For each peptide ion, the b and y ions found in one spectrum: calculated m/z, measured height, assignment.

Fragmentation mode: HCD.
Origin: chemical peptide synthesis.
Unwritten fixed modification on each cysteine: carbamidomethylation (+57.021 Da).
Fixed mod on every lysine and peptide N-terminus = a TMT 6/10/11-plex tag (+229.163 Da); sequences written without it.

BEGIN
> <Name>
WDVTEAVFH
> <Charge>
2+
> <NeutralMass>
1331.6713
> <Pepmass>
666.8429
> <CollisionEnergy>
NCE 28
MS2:
156.08 <1000>(y1) 303.15 <500>(y2) 402.21 <40>(y3) 473.25 <40>(y4) 531.28 <70>(b2) 630.34 <40>(b3) 731.39 <60>(b4) 802.41 <20>(y7)
860.44 <210>(b5) 931.47 <600>(b6) 1030.54 <1000>(b7) 1177.61 <800>(b8)
END

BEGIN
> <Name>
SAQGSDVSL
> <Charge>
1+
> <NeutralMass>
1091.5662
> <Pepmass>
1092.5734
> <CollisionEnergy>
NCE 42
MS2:
219.13 <30>(y2) 317.20 <1000>(b1) 388.24 <640>(b2) 516.30 <370>(b3) 573.32 <170>(b4) 660.35 <90>(b5) 775.38 <510>(b6) 874.45 <20>(b7)
END

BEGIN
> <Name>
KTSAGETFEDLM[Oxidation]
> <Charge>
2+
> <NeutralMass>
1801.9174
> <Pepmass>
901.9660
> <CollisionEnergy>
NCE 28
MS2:
166.05 <140>(y1) 279.14 <90>(y2) 394.16 <30>(y3) 516.81 <60>(b6²⁺) 523.21 <10>(y4) 567.33 <80>(b7²⁺) 587.43 <30>(b1) 640.87 <70>(b8²⁺)
688.48 <10>(b2) 705.39 <180>(b9²⁺) 762.90 <1000>(b10²⁺) 819.44 <340>(b11²⁺) 846.54 <20>(b4) 1032.61 <30>(b6) 1133.66 <30>(b7) 1280.73 <20>(b8)
1409.77 <30>(b9) 1524.79 <30>(b10)
END

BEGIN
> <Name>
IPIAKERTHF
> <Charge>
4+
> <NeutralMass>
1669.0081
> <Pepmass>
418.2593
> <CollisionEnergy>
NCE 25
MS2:
166.09 <190>(y1) 280.65 <10>(y4²⁺) 343.25 <240>(b1) 373.22 <10>(y7³⁺) 422.95 <20>(b7³⁺) 443.26 <40>(y9³⁺) 456.63 <40>(b8³⁺) 502.32 <1000>(b9³⁺)
523.80 <90>(y6²⁺) 553.39 <50>(b3) 555.87 <20>(b6²⁺) 559.32 <270>(y7²⁺) 615.86 <30>(y8²⁺) 664.39 <30>(y9²⁺) 689.34 <10>(y5)
END

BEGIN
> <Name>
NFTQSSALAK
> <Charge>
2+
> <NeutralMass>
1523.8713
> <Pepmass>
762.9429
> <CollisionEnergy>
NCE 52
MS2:
344.21 <1000>(b1) 376.28 <240>(y1) 447.31 <140>(y2) 491.28 <280>(b2) 560.40 <40>(y3) 591.34 <20>(y9²⁺) 592.33 <140>(b3) 631.43 <20>(y4)
720.39 <90>(b4) 807.42 <60>(b5) 894.45 <20>(b6) 965.49 <10>(b7)
END